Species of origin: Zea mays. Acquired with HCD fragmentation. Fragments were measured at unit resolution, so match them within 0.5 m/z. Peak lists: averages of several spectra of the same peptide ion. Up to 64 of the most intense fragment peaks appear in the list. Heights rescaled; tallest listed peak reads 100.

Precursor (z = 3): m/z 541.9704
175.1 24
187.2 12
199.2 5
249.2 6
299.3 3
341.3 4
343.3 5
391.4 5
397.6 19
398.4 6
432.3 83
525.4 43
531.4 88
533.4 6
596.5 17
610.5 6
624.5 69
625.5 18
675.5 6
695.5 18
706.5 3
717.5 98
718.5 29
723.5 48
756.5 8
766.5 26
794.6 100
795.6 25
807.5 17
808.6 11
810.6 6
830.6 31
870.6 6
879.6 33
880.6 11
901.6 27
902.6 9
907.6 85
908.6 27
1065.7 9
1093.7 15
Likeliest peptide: ARPAEVVALWVAEGR
Match confidence: 0.99
Modified residues: none; Elemental formula: C73H118N22O20; Calculated mass: 1622.8893 Da; Cleavages seen: 8 of 14
Fragment annotation: {"y1": 175.1, "y3-H2O": 343.3, "y4": 432.3, "b5": 525.4, "y5": 531.4, "a6": 596.5, "b6": 624.5, "b6 isotope": 625.5, "a7": 695.5, "b7-NH3": 706.5, "y6": 717.5, "y6 isotope": 718.5, "b7": 723.5, "a8": 766.5, "b8": 794.6, "b8 isotope": 795.6, "y7": 830.6, "y8": 901.6, "y8 isotope": 902.6, "b9": 907.6, "b9 isotope": 908.6, "a10": 1065.7, "b10": 1093.7}